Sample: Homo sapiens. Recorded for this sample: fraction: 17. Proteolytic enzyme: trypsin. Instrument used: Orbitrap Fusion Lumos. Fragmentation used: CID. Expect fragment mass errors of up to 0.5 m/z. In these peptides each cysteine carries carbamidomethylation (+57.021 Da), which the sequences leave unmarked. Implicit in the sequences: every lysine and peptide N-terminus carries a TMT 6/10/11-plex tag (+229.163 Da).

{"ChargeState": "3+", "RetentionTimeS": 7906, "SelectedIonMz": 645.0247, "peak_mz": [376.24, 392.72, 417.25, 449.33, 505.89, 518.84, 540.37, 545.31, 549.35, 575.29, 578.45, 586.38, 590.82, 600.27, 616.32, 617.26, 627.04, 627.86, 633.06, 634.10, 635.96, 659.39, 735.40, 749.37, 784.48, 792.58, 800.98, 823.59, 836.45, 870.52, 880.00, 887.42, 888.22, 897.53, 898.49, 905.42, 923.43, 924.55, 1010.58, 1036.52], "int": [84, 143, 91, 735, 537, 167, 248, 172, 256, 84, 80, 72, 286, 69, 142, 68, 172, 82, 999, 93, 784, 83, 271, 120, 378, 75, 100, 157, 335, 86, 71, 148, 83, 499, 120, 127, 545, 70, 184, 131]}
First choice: SADLPAIISTW[+3.9949]QELR, probability 90%
Molecular formula: C83[13C]4H142N21[15N]O27; Theoretical neutral mass: 1932.0519 Da; Error: +0.2 ppm; Matched intensity: 65%; Backbone bonds with an ion: 10 of 14; Protein: Serine--tRNA ligase, mitochondrial (SARS2, Q9NP81); Taxon: Homo sapiens
Ions assigned: y(3) = 417.25, y(4) = 545.31, y(5) = 735.40, y(6) = 836.45, y(7) = 923.43, y(8) = 1036.52, y(8)^2 = 518.84, y(9)^2 = 575.29, y(11)^2 = 659.39, b(4) = 616.32, b(6) = 784.48, b(7) = 897.53, b(7)^2 = 449.33, b(8) = 1010.58, b(8)^2 = 505.89, b(9)^2 = 549.35, b(10)^2 = 600.27, b(13)^2 = 823.59, b(14)^2 = 880.00, y(7)-H2O = 905.42, b(9)-H2O^2 = 540.37, b(10)-H2O^2 = 590.82, b(4) 13C = 617.26, b(7) 13C = 898.49, y(7) 13C = 924.55